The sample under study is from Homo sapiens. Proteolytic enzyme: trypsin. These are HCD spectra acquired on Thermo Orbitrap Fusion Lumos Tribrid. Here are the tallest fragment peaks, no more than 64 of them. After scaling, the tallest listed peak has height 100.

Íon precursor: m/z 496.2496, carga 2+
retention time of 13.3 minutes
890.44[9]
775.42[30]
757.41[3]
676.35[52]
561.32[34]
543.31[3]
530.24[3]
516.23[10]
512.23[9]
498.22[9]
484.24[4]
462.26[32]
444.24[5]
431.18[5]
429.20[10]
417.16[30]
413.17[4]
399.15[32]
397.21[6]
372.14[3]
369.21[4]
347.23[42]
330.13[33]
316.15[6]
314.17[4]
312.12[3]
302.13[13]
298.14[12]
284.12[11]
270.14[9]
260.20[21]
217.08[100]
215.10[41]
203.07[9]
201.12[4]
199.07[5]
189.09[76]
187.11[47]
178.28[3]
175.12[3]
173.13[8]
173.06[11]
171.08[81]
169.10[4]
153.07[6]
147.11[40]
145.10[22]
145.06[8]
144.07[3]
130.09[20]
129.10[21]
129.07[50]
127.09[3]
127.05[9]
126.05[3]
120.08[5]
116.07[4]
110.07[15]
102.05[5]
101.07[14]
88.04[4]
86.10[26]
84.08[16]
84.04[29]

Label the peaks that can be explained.
147.11 = y1 +K; 260.20 = y2 +I; 347.23 = y3 +S; 462.26 = y4 +D; 561.32 = y5 +V; 676.35 = y6 +D; 775.42 = y7 +V; 890.44 = y8 +D; 217.08 = b2 +TD; 316.15 = b3 +V; 431.18 = b4 +D; 530.24 = b5 +V; 129.10 = y1-H2O; 130.09 = y1-NH3; 444.24 = y4-H2O; 543.31 = y5-H2O; 757.41 = y7-H2O; 199.07 = b2-H2O; 298.14 = b3-H2O; 413.17 = b4-H2O; 512.23 = b5-H2O; 189.09 = a2; 173.13 = internal-SI-CO; 187.11 = internal-DV-CO; 201.12 = internal-SI; 203.07 = internal-DS; 215.10 = internal-DV; 284.12 = internal-VDS-H2O; 302.13 = internal-VDS; 314.17 = internal-VDV; 330.13 = internal-DVD; 417.16 = internal-DVDS; 429.20 = internal-DVDV; 84.08 = Imm-K-NH3; 86.10 = Imm-L/I; 88.04 = Imm-D

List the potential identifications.
TDVDVDSIK (firm)

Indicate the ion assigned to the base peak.
For m/z 217.08, the assignment is b2: the first 2 residues (TD), charge 1+.

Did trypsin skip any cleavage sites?
None.

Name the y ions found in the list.
y1, y2, y3, y4, y5, y6, y7 and y8.

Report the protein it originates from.
Fibronectin (FN1, P02751), residues 1732 to 1740.